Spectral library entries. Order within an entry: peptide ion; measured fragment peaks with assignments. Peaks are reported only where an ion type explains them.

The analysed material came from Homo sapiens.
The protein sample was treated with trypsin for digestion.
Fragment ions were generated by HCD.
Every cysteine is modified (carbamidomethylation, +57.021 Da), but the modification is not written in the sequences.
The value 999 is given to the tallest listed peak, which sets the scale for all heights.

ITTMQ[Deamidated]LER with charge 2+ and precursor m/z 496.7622
175.121,"154" (y1); 187.146,"304" (a2); 197.131,"104" (b2-H2O); 205.102,"65" (internal TM-CO); 215.141,"180" (b2);
233.097,"32" (internal TM); 298.179,"72" (b3-H2O); 304.165,"41" (y2); 417.250,"120" (y3); 546.294,"279" (y4);
677.336,"304" (y5); 760.372,"38" (y6-H2O); 778.384,"999" (y6); 861.418,"38" (y7-H2O); 879.433,"527" (y7)
Confidence: 99%

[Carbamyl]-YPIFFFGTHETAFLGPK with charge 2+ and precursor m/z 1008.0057
179.082,"184" (a1); 183.149,"896" (internal PI-CO); 207.076,"351" (b1); 211.144,"963" (internal PI); 244.166,"494" (y2);
267.149,"242" (internal FF-CO); 295.144,"196" (internal FF); 301.187,"835" (y3); 304.129,"999" (b2); 358.213,"866" (internal PIF);
414.271,"301" (y4); 417.213,"389" (b3); 505.280,"345" (internal PIFF); 561.339,"284" (y5); 632.377,"315" (y6);
652.836,"296" (y12++); 726.373,"229" (y13++); 733.425,"434" (y7); 799.906,"282" (y14++); 862.467,"325" (y8);
904.972,"268" (y16++); 999.526,"483" (y9); 1100.571,"187" (y10); 1157.597,"754" (y11); 1304.663,"733" (y12);
1451.733,"566" (y13); 1598.799,"400" (y14)
Confidence: 99%